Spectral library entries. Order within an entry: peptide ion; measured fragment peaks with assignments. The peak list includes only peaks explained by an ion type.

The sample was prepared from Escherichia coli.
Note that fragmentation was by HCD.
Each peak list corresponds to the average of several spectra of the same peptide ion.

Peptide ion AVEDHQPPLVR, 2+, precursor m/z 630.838
[101.071, 6] Q immonium
[102.055, 6] E immonium
[110.071, 37] H immonium
[112.087, 4] R-NH3 immonium
[143.118, 31] a2
[158.092, 6] y1-NH3
[171.113, 17] b2
[175.119, 41] y1
[201.124, 4] int VE-CO
[225.099, 7] int DH-CO
[229.118, 5] int VE
[253.094, 10] int DH
[266.125, 9] int HQ
[364.125, 6] int EDH-H2O
[381.151, 9] int DHQ
[382.135, 8] int EDH
[407.266, 5] int PPLV
[467.298, 5] y4-NH3
[484.324, 10] y4
[510.195, 5] int EDHQ
[524.246, 18] a5
[552.242, 10] b5
[564.351, 14] y5-NH3
[581.378, 100] y5
[680.300, 8] b6
[692.411, 8] y6-NH3
[709.435, 20] y6
[846.495, 14] y7
[961.525, 7] y8
[1090.566, 9] y9
How sure: 99%

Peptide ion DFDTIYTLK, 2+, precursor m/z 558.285
[120.081, 33] F immonium
[129.103, 11] y1-H2O
[130.087, 6] y1-NH3
[136.076, 10] Y immonium
[147.113, 13] y1
[199.072, 2] int DT-H2O
[217.081, 4] int DT
[235.108, 100] a2
[242.186, 2] y2-H2O
[245.092, 2] b2-H2O
[247.108, 3] int YT-H2O
[260.197, 9] y2
[263.103, 14] b2
[265.118, 5] int YT
[312.156, 9] int DTI-H2O
[330.166, 7] int DTI
[361.245, 12] y3
[378.130, 3] b3
[461.168, 3] b4-H2O
[479.178, 2] b4
[493.230, 2] int DTIY
[506.297, 3] y4-H2O
[524.311, 14] y4
[637.393, 6] y5
[738.441, 11] y6
[835.456, 7] y7-H2O
[853.468, 23] y7
How sure: 99%

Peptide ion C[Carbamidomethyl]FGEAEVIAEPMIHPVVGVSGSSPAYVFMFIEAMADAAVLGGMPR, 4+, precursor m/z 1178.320
[120.081, 33] F immonium
[136.076, 44] Y immonium
[169.098, 15] int PA
[175.120, 21] y1
[233.165, 14] int FI-CO
[255.146, 16] y2-NH3
[261.160, 10] int FI
[272.173, 87] y2
[280.112, 27] a2
[308.107, 18] b2
[365.129, 12] b3
[403.213, 17] y3
[460.235, 41] y4
[494.172, 20] b4
[517.257, 100] y5
[565.209, 15] b5
[630.341, 65] y6
[694.253, 24] b6
[729.409, 50] y7
[793.320, 40] b7
[800.447, 46] y8
[871.484, 46] y9
[906.407, 30] b8
[977.446, 16] b9
[986.512, 76] y10
[1018.503, 16] b19(2+)
[1057.549, 84] y11
[1106.483, 25] b10
[1259.625, 51] y13
[1261.616, 29] b25(2+)
[1388.667, 45] y14
[1392.678, 18] b27(2+)
[1501.752, 22] y15
How sure: 99%

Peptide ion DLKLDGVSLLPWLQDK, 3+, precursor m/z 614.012
[129.102, 30] y1-H2O
[130.086, 10] y1-NH3
[147.113, 16] y1
[159.092, 9] W immonium
[169.097, 8] int VS-H2O
[187.108, 28] int VS
[201.124, 17] a2
[244.093, 6] int QD
[256.146, 14] int PW-CO
[262.140, 12] y2
[284.139, 37] int PW
[286.140, 11] int LDG
[339.202, 8] b3-H2O
[372.190, 11] y3-H2O
[373.171, 14] y3-NH3
[390.198, 15] y3
[393.711, 33] y6(2+)
[503.283, 36] y4
[525.282, 9] int PWLQ
[640.309, 13] int PWLQD
[642.346, 8] b6
[689.362, 21] y5
[741.416, 9] b7
[786.415, 100] y6
[810.436, 23] b8-H2O
[828.446, 19] b8
[899.498, 8] y7
[923.520, 7] b9-H2O
[941.530, 14] b9
[942.549, 16] b9 M+1
How sure: 99%

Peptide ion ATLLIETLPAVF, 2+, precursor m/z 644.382
[120.081, 100] F immonium
[141.102, 20] int PA-CO
[143.118, 5] int AV-CO
[166.086, 44] y1
[169.097, 48] int PA
[171.112, 5] int AV
[173.092, 6] b2
[187.144, 6] int TL-CO
[215.139, 7] int TL
[243.133, 7] int IE
[265.155, 17] y2
[268.165, 78] b3-H2O
[286.176, 20] b3
[310.213, 4] int TLL-H2O
[328.223, 8] int TLL
[371.265, 9] a4
[381.249, 11] b4-H2O
[399.260, 22] b4
[433.243, 18] y4
[494.334, 7] b5-H2O
[512.344, 9] b5
[724.422, 17] b7-H2O
[742.434, 6] b7
[837.508, 9] b8-H2O
How sure: 99%